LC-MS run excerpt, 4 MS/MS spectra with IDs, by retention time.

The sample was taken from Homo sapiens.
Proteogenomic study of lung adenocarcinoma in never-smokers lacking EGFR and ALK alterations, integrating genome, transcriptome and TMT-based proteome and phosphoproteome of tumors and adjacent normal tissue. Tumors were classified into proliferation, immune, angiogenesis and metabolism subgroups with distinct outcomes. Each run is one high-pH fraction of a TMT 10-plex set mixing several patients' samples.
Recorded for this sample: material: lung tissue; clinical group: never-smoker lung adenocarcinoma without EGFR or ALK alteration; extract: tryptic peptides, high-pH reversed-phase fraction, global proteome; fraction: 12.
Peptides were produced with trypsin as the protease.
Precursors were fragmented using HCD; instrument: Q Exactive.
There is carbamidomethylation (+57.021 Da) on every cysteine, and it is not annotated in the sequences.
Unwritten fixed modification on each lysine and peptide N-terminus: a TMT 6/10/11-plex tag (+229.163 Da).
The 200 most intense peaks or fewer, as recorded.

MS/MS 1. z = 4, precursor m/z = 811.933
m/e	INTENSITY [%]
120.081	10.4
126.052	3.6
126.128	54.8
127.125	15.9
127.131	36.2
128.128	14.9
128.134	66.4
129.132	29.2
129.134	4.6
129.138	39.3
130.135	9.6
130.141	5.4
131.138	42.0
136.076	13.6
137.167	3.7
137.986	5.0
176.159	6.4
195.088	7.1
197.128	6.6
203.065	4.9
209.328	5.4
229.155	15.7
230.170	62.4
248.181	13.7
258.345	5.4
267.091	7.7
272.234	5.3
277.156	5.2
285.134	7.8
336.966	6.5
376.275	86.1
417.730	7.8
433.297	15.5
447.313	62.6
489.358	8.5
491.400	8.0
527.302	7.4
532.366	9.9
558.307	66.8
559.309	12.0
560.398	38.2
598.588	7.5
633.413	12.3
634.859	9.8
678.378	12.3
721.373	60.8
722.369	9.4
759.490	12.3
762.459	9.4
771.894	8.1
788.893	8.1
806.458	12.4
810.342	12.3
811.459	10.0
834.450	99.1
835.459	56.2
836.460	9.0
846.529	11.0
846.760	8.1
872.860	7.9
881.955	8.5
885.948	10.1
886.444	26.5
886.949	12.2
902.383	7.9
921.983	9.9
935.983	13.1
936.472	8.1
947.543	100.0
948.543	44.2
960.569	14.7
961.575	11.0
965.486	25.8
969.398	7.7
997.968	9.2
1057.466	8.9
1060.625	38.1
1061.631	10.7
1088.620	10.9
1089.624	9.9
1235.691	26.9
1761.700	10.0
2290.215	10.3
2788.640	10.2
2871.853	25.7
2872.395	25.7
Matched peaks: 120.081: Imm-F | 126.128: tag reporter | 127.125: tag reporter | 127.131: tag reporter | 128.128: tag reporter | 128.134: tag reporter | 129.132: tag reporter | 129.134: tag reporter | 129.138: tag reporter | 130.135: tag reporter | 130.141: tag reporter | 131.138: tag reporter | 136.076: Imm-Y | 195.088: int(HG) | 230.170: whole tag | 277.156: int(YL) | 285.134: int(HF) | 376.275: y1 | 447.313: y2 | 558.307: b3 | 559.309: b3 isotope | 560.398: y3 | 678.378: b10^2+ | 721.373: b4 | 759.490: y5 | 806.458: a5 | 834.450: b5 | 835.459: b5 isotope | 836.460: b5 2nd isotope | 846.529: y6 | 885.948: b14^2+ | 886.444: b14^2+ isotope | 886.949: b14^2+ 2nd isotope | 947.543: b6 | 948.543: b6 isotope | 960.569: y7 | 961.575: y7 isotope | 1060.625: b7 | 1061.631: b7 isotope | 1088.620: y8 | 1089.624: y8 isotope | 1235.691: y9
Call: NVDYLLIHGTADDNVHFQNSAQIAK selected as M+3, 90%; or NVDYLLIHGTADDN(+0.98)VHFQNSAQIAK selected as M+2, 5%
Modifications: only the fixed ones
Monoisotopic mass: 3240.6933 Da
Backbone bonds with an ion: 15 of 24
Species: Homo sapiens
Observed mass: 3243.703 Da (M+3 peak)

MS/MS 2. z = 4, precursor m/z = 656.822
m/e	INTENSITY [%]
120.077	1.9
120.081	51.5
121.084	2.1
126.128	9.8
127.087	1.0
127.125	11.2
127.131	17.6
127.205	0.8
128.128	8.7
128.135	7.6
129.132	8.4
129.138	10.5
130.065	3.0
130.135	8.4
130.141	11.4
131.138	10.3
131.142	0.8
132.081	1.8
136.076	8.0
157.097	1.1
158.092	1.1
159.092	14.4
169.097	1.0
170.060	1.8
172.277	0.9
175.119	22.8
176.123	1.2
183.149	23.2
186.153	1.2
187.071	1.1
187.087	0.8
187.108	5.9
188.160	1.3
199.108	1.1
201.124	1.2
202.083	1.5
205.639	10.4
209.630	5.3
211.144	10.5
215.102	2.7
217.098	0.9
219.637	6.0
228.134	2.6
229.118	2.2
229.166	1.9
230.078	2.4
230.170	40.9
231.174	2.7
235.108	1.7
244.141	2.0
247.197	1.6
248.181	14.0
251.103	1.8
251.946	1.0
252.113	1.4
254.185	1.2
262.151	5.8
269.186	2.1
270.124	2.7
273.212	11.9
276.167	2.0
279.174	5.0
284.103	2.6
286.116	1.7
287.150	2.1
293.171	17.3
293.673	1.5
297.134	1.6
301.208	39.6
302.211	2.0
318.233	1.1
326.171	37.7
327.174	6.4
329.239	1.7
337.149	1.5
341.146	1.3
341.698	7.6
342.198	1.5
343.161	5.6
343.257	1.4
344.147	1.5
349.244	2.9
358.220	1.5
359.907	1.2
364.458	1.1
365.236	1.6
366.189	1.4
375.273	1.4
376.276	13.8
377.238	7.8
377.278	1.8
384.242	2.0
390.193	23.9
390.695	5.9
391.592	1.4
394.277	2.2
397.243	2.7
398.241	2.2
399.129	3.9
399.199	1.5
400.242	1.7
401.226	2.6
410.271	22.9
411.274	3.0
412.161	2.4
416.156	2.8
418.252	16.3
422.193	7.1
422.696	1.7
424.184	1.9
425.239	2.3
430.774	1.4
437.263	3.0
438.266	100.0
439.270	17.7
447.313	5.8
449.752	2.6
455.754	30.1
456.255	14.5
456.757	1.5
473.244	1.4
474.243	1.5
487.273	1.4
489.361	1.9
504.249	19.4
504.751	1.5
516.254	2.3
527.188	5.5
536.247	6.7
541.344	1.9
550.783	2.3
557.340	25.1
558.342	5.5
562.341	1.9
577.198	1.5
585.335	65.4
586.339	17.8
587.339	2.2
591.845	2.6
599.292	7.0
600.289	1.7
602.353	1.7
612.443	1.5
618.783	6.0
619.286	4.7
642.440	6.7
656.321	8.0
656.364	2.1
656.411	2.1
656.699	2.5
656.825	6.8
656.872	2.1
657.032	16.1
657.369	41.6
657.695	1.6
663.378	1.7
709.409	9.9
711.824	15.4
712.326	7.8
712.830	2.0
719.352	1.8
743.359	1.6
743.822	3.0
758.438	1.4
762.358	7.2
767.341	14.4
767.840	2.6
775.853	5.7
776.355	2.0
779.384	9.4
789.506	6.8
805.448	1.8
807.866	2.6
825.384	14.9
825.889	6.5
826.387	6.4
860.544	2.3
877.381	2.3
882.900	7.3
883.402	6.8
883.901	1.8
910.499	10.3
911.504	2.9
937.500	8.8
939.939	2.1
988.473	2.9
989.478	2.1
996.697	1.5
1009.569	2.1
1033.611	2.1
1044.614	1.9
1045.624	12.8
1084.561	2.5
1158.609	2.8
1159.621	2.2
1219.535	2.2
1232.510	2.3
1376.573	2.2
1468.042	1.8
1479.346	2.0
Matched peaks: 120.081: Imm-F | 121.084: Imm-F isotope | 126.128: tag reporter | 127.125: tag reporter | 127.131: tag reporter | 128.128: tag reporter | 128.135: tag reporter | 129.132: tag reporter | 129.138: tag reporter | 130.135: tag reporter | 130.141: tag reporter | 131.138: tag reporter | 131.142: tag reporter | 136.076: Imm-Y | 158.092: y1-NH3 | 159.092: Imm-W | 175.119: y1 | 176.123: y1 isotope | 183.149: int(PL-CO) | 187.108: int(DV-CO) | 201.124: int(LD-CO) | 202.083: int(ND-CO) | 209.630: y3^2+ | 211.144: int(PL) | 215.102: int(DV) | 219.637: b2^2+ | 228.134: int(VQ) | 229.118: int(LD) | 230.078: int(ND) | 230.170: whole tag | 231.174: whole tag isotope | 244.141: int(SR) | 273.212: a1 | 293.171: b3^2+ | 293.673: b3^2+ isotope | 301.208: b1 | 302.211: b1 isotope | 326.171: int(PLD) | 327.174: int(PLD) isotope | 341.698: b4^2+ | 342.198: b4^2+ isotope | 343.161: int(DVQ) | 344.147: int(DLD) | 390.193: y6-CH4SO^2+ | 390.695: y6-CH4SO^2+ isotope | 398.241: b5^2+ | 400.242: y3-H2O | 401.226: y3-NH3 | 410.271: a2 | 411.274: a2 isotope | 416.156: int(WND) | 418.252: y3 | 422.193: y6^2+ | 422.696: y6^2+ isotope | 425.239: int(PLDV) | 438.266: b2 | 439.270: b2 isotope | 455.754: b6^2+ | 456.255: b6^2+ isotope | 456.757: b6^2+ 2nd isotope | 504.249: y8-CH4SO^2+ | 504.751: y8-CH4SO^2+ isotope | 516.254: y4-NH3 | 536.247: y8^2+ | 557.340: a3 | 558.342: a3 isotope | 585.335: b3 | 586.339: b3 isotope | 587.339: b3 2nd isotope | 711.824: y11-CH4SO^2+ | 712.326: y11-CH4SO^2+ isotope | 712.830: y11-CH4SO^2+ 2nd isotope | 743.822: y11^2+ | 779.384: y6-CH4SO | 910.499: b6 | 911.504: b6 isotope | 1009.569: b7
Call: AHFPLDVQWNDLDYM(+15.99)DSRR selected as M+1, 99%
Modifications: oxidation on M15
Monoisotopic mass: 2622.2488 Da
Backbone bonds with an ion: 12 of 18
Species: Homo sapiens
Observed mass: 2623.259 Da (M+1 peak)

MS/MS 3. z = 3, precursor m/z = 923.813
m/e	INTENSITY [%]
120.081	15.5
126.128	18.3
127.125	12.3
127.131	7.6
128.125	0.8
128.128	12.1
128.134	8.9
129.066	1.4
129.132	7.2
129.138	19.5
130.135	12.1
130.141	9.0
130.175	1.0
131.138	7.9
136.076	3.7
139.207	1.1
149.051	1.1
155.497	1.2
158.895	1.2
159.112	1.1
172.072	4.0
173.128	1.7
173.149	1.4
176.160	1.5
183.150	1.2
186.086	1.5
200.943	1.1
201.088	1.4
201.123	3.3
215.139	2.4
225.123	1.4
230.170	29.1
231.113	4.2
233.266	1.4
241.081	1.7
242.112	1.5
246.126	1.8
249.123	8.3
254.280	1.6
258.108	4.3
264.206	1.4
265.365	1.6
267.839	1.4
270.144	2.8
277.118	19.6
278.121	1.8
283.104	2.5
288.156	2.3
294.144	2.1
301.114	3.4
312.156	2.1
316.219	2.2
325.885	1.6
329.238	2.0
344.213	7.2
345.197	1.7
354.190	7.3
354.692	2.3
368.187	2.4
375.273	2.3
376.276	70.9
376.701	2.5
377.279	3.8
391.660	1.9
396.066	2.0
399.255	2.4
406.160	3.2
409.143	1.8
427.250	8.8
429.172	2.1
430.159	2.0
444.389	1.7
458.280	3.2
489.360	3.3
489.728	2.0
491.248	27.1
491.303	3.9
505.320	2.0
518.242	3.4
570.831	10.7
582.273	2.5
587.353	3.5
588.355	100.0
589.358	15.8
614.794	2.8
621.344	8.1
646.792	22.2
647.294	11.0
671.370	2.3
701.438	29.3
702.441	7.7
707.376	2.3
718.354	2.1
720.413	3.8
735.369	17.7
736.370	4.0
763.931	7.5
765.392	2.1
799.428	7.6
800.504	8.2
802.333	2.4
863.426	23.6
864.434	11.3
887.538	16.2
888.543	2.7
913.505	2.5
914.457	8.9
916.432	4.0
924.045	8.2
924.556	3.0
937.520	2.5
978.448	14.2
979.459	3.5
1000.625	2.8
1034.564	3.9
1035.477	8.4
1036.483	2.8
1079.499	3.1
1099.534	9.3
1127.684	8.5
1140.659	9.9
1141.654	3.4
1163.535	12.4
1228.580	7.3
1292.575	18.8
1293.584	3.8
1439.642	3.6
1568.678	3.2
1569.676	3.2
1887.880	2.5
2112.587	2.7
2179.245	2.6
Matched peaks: 120.081: Imm-F | 126.128: tag reporter | 127.125: tag reporter | 127.131: tag reporter | 128.125: tag reporter | 128.128: tag reporter | 128.134: tag reporter | 129.132: tag reporter | 129.138: tag reporter | 130.135: tag reporter | 130.141: tag reporter | 131.138: tag reporter | 173.128: int(LS-CO) | 186.086: int(GQ) | 201.123: int(LS) | 230.170: whole tag | 249.123: int(EF-CO) | 258.108: int(QE) | 270.144: int(SIS-H2O) | 277.118: int(EF) | 278.121: int(EF) isotope | 288.156: int(SIS) | 301.114: int(QDG) | 316.219: a1 | 344.213: b1 | 376.276: y1 | 377.279: y1 isotope | 406.160: int(EFE) | 427.250: b2-CH4SO | 429.172: int(QDGQ) | 430.159: int(DGQE) | 491.248: b2 | 491.303: y2 | 588.355: y3 | 589.358: y3 isotope | 671.370: b4-CH4SO | 701.438: y4 | 702.441: y4 isotope | 707.376: a4 | 735.369: b4 | 736.370: b4 isotope | 799.428: b5-CH4SO | 800.504: y5 | 863.426: b5 | 864.434: b5 isotope | 887.538: y6 | 888.543: y6 isotope | 914.457: b6-CH4SO | 978.448: b6 | 979.459: b6 isotope | 1000.625: y7 | 1035.477: b7 | 1036.483: b7 isotope | 1099.534: b8-CH4SO | 1163.535: b8 | 1228.580: b9-CH4SO | 1292.575: b9 | 1293.584: b9 isotope | 1439.642: b10 | 1568.678: b11 | 1569.676: b11 isotope
Call: NM(+15.99)PFQDGQEFELSISVLPDK selected as M+1, 99%
Modifications: oxidation on M2
Monoisotopic mass: 2767.4144 Da
Backbone bonds with an ion: 17 of 19
Species: Homo sapiens
Observed mass: 2768.417 Da (M+1 peak)

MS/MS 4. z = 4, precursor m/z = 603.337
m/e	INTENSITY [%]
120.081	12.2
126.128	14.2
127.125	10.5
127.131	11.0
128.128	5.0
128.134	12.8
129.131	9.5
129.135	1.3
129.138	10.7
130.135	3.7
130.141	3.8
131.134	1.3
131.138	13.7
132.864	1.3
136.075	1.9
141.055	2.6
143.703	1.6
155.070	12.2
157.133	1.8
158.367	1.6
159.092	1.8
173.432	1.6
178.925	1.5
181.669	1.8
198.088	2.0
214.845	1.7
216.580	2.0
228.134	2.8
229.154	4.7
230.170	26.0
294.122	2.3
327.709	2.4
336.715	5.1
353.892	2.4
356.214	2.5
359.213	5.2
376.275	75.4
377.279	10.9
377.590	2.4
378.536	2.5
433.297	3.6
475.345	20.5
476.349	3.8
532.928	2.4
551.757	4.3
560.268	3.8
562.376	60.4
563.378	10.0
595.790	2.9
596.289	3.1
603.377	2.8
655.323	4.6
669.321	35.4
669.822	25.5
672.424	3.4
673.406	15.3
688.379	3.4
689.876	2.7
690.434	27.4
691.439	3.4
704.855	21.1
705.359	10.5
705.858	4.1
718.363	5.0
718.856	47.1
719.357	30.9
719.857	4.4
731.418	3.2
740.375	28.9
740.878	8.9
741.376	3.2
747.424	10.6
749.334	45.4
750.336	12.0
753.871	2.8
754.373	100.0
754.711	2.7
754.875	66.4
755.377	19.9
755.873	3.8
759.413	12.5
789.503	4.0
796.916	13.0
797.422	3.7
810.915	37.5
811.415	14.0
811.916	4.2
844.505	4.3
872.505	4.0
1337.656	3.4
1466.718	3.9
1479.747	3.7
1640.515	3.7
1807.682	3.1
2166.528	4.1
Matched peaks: 120.081: Imm-F | 126.128: tag reporter | 127.125: tag reporter | 127.131: tag reporter | 128.128: tag reporter | 128.134: tag reporter | 129.131: tag reporter | 129.135: tag reporter | 129.138: tag reporter | 130.135: tag reporter | 130.141: tag reporter | 131.134: tag reporter | 131.138: tag reporter | 228.134: int(VQ) | 230.170: whole tag | 336.715: y4-H2O^2+ | 359.213: b1 | 376.275: y1 | 377.279: y1 isotope | 475.345: y2 | 476.349: y2 isotope | 551.757: b8-NH3^2+ | 560.268: b8^2+ | 562.376: y3 | 563.378: y3 isotope | 595.790: b9^2+ | 596.289: b9^2+ isotope | 669.321: b10^2+ | 669.822: b10^2+ isotope | 672.424: y4-H2O | 673.406: y4-NH3 | 690.434: y4 | 691.439: y4 isotope | 718.856: b11^2+ | 719.357: b11^2+ isotope | 719.857: b11^2+ 2nd isotope | 749.334: b5 | 750.336: b5 isotope | 754.373: b12^2+ | 754.875: b12^2+ isotope | 755.377: b12^2+ 2nd isotope | 755.873: b12^2+ 3rd isotope | 789.503: y5 | 810.915: b13^2+ | 811.415: b13^2+ isotope | 811.916: b13^2+ 2nd isotope
Call: EMSGDVRDAFVAIVQSVK selected as M+1, 99%
Modifications: only the fixed ones
Monoisotopic mass: 2408.3139 Da
Backbone bonds with an ion: 12 of 17
Species: Homo sapiens
Observed mass: 2409.319 Da (M+1 peak)